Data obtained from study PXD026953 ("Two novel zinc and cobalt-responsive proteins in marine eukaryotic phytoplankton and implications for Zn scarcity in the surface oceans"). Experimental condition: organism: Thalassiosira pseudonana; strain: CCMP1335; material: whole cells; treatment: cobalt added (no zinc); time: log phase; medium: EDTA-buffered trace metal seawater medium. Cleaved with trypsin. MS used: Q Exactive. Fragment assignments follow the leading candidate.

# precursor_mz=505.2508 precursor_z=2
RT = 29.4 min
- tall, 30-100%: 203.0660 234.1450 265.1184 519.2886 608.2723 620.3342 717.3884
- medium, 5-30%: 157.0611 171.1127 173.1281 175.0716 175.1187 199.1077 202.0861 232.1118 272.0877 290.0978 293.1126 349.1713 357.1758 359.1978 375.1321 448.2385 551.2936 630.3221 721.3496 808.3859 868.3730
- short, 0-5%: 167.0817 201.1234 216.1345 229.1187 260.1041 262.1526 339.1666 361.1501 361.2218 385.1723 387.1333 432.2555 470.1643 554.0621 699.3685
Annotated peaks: 175.1187 (y1 +R) | 262.1526 (y2 +S) | 361.2218 (y3 +V) | 432.2555 (y4 +A) | 519.2886 (y5 +S) | 620.3342 (y6 +T) | 717.3884 (y7 +P) | 359.1978 (y7^2) | 293.1126 (b2 +YE) | 265.1184 (a2) | 171.1127 (internal AV) | 199.1077 (internal PT) | 357.1758 (internal PTSA)
Putative IDs:
#1 YEPTSAVSR - 99%
Modified residues: none
Elemental formula: C43H68N12O16
Mass error: -0.6 ppm
Explained intensity: 49%
Cleavages seen: 7 of 8
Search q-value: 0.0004
From protein: DUF2252 domain-containing protein (THAPSDRAFT_21676, B8BXC3)
Location: 577-585
Neutral mass: 1008.487 Da